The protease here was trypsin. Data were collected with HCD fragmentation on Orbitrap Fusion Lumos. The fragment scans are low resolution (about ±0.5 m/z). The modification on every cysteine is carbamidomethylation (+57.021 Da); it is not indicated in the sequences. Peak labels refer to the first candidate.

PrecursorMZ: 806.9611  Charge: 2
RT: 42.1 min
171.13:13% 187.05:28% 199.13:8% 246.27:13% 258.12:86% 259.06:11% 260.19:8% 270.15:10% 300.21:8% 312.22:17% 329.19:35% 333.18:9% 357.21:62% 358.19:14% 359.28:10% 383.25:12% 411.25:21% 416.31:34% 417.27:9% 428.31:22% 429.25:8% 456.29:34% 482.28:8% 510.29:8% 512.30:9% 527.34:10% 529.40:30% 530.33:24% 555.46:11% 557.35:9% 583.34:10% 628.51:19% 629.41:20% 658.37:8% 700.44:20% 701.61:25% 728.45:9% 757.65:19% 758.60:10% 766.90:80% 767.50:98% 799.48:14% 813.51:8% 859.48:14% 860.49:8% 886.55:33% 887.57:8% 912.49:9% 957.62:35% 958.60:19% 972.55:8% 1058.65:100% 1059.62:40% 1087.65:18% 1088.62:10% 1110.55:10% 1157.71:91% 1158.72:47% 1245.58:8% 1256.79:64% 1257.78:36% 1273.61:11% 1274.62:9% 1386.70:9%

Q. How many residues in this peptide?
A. 16 residues in total.

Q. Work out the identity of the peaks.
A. 1058.65: y10, 1157.71: y11, 258.12: b3, 1256.79: y12, 357.21: b4, 1158.72: y11 13C, 1059.62: y10 13C, 1257.78: y12 13C, 957.62: y9, 329.19: a4, 456.29: b5, 416.31: y4, 886.55: y8, 529.40: y5, 187.05: b2, 428.31: a5, 757.65: y7, 958.60: y9 13C, 628.51: y6, 358.19: b4 13C, 246.27: y2, 555.46: b6, 359.28: y3, 527.34: a6, 758.60: y7 13C, 512.30: y5-NH3, 417.27: y4 13C, 887.57: y8 13C

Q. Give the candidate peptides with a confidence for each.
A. {"GEAVVVTAEEVIGIVK": "firm"}

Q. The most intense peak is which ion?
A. Ion y10 is the peak at m/z 1058.65: the last 10 residues (TAEEVIGIVK), charge 1+.

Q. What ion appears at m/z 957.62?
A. The annotation at m/z 957.62 is y9, which stands for the last 9 residues (AEEVIGIVK), charge 1+.

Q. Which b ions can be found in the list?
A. b2, b3, b4, b5 and b6.

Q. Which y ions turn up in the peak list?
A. y2, y3, y4, y5, y6, y7, y8, y9, y10, y11 and y12.